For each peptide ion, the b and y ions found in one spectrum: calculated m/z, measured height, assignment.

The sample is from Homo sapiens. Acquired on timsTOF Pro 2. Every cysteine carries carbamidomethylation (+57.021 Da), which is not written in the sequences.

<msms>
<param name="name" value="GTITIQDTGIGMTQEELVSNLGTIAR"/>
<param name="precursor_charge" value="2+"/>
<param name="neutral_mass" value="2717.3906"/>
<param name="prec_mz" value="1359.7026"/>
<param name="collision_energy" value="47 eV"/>
<mz>359.2401 460.2878 517.3093 614.3508 630.3933 729.3777 744.4363 830.4254 831.4683 930.5367 1000.5309 1043.6207 1057.5524 1188.5929</mz>
<intensity>280 519 453 226 386 366 67 320 999 353 180 333 400 153</intensity>
<ion>"y3" "y4" "y5" "b6" "y6" "b7" "y7" "b8" "y8" "y9" "b10" "y10" "b11" "b12"</ion>
</msms>

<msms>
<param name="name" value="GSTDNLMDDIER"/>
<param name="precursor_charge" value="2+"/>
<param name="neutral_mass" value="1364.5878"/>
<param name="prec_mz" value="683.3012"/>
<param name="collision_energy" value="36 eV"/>
<mz>304.1616 361.1354 417.2456 475.1783 532.2725 588.2624 647.2995 719.3029 778.3400 834.3298 891.4241 949.3568 1005.4670 1062.4408 1120.4939 1221.5416 1308.5736</mz>
<intensity>49 52 31 17 112 46 388 33 999 21 276 24 128 15 144 34 4</intensity>
<ion>"y2" "b4" "y3" "b5" "y4" "b6" "y5" "b7" "y6" "b8" "y7" "b9" "y8" "b10" "y9" "y10" "y11"</ion>
</msms>

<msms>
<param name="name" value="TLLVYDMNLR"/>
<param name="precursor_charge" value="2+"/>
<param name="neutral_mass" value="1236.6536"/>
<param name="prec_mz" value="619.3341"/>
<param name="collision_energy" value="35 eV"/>
<mz>215.1390 288.2030 328.2231 402.2459 533.2864 648.3134 811.3767 910.4451 1023.5292</mz>
<intensity>399 280 262 244 315 999 839 244 523</intensity>
<ion>"b2" "y2" "b3" "y3" "y4" "y5" "y6" "y7" "y8"</ion>
</msms>

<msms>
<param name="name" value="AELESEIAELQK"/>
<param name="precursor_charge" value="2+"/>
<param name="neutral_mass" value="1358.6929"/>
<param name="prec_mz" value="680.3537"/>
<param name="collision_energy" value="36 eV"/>
<mz>388.2554 517.2980 588.3351 701.4192 830.4618 917.4938 1046.5364 1159.6205</mz>
<intensity>512 101 269 201 579 999 386 285</intensity>
<ion>"y3" "y4" "y5" "y6" "y7" "y8" "y9" "y10"</ion>
</msms>

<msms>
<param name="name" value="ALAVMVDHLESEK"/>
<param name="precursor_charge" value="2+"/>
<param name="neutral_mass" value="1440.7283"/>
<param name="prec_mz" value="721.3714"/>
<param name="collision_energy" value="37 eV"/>
<mz>185.1284 256.1656 355.2340 363.1874 486.2745 492.2300 605.3141 742.3730 837.4287 857.4000 950.5128 956.4683 1079.5554 1087.5088 1166.5874 1186.5773 1257.6144 1295.6300</mz>
<intensity>584 514 999 245 280 397 310 479 438 666 169 502 245 777 181 543 216 432</intensity>
<ion>"b2" "b3" "b4" "y3" "b5" "y4" "y5" "y6" "b8" "y7" "b9" "y8" "b10" "y9" "b11" "y10" "y11" "b12"</ion>
</msms>